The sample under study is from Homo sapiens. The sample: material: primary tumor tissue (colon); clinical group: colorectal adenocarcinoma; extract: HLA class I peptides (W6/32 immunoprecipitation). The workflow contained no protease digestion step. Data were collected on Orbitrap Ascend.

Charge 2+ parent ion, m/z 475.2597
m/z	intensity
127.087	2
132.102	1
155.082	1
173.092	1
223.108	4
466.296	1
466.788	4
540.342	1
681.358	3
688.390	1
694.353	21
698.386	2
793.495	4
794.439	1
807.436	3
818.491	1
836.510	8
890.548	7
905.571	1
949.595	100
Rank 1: AAIPRSTSF [90%]
Modified residues: none | Molecular formula: C42H68N12O13 | Calculated monoisotopic mass: 948.5029 Da | Precursor error: +2.1 ppm | Cleavages seen: 2 of 8 | Protein match: Signal-induced proliferation-associated 1-like protein 2 (SIPA1L2, Q9P2F8) | Observed mass: 948.505 Da | Order not fixed by the main ion series: P4-F9
Ions assigned: 694.353 y(6), 807.436 y(7)